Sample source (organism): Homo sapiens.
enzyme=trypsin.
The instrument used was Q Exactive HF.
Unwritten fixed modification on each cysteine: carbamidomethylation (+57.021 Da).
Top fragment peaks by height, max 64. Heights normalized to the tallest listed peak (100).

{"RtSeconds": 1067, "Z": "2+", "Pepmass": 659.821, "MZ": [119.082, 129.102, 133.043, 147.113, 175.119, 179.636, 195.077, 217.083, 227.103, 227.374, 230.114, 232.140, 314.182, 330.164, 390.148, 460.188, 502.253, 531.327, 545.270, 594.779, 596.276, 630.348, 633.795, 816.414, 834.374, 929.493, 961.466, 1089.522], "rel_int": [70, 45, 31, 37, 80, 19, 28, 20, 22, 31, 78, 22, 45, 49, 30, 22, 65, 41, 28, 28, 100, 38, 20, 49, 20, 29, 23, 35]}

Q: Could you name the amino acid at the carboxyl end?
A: Lysine, written K.

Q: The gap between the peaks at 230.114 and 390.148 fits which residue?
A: The difference is 160.034, which corresponds to cysteine (C) with carbamidomethylation, residue mass 160.031.

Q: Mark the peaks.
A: y1 = 147.11, y4 = 502.25, y5 = 630.35, y7 = 816.41, y8 = 929.49, y9 = 1089.52, y9²⁺ = 545.27, b2 = 230.11, b3 = 390.15, y1-H2O = 129.10, internal CIAD = 460.19, imm. C(cam) = 133.04

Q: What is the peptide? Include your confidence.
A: TQCIADKPEEK
Posterior probability: 0.99

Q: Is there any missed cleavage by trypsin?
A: None.

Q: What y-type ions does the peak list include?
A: y1, y4, y5, y7, y8 and y9.